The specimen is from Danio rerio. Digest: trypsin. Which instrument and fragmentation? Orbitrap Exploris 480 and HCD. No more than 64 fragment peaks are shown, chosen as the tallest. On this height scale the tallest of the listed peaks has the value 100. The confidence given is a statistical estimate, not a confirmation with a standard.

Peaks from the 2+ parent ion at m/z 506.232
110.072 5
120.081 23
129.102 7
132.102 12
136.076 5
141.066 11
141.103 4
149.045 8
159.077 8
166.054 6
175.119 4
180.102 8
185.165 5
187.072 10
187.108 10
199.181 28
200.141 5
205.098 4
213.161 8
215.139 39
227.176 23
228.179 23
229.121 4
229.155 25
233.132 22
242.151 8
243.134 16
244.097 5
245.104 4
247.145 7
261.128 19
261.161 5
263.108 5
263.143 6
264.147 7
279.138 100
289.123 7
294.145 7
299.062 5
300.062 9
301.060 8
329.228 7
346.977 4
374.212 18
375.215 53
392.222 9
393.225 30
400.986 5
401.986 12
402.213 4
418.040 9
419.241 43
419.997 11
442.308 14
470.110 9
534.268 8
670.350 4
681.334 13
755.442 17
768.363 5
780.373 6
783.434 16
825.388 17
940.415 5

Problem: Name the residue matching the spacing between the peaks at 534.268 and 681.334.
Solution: The spacing of 147.066 matches phenylalanine (F), whose residue mass is 147.068.

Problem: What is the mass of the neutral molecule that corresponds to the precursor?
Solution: 1010.449 Da, calculated as (m/z − 1.00728) × 2.

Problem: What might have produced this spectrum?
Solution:
#1 ADGSFDPFR (confidence 99%)

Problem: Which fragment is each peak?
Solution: 120.081 imm(F), 159.077 a2+, 175.119 y1+, 187.072 b2+, 244.097 b3+, 402.213 y3-NH3+, 419.241 y3+, 534.268 y4+, 681.334 y5+, 768.363 y6+, 825.388 y7+, 940.415 y8+

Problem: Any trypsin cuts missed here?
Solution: No site was missed.